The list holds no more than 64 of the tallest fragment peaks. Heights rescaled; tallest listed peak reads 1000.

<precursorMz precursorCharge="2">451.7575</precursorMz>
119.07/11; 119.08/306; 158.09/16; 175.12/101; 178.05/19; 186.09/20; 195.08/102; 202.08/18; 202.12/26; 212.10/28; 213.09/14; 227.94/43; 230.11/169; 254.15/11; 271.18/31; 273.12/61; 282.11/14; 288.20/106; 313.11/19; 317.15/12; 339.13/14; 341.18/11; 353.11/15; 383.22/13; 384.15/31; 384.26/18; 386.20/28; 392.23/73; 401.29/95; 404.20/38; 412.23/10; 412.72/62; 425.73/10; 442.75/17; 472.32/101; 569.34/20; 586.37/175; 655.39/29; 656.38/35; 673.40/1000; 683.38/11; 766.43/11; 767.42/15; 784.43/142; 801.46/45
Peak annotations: y1 (175.12), y2 (288.20), y3 (401.29), y4 (472.32), y5 (586.37), y6 (673.40), y7 (801.46), b2 (230.11), b3 (317.15), y1-17 (158.09), y2-17 (271.18), y3-17 (384.26), y5-17 (569.34), y6-18 (655.39), y6-17 (656.38), y7-17 (784.43), y7-18^2+ (392.23), b2-18 (212.10), b2-17 (213.09), a2 (202.12), parent-18^2+ (442.75), internal-NA (186.09), internal-SN (202.08), internal-SNA (273.12), internal-SNAI (386.20)
Peptide: TQSNAILR
Estimated confidence: secure
Mods: none
Molecular formula: C37H67N13O13
Theoretical neutral mass: 901.4981 Da
Error: +2.6 ppm
Intensity explained: 76%
Bond coverage: 7 of 7
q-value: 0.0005
Observed mass: 901.500 Da
Residues the ladder does not order: none

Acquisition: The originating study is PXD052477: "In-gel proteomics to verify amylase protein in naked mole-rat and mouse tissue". The study covers Mus musculus and Heterocephalus glaber. Conditions of this sample: extract: in-gel tryptic digest. Digestion protease: trypsin. The instrument was Orbitrap Exploris 480, and the fragmentation method was HCD.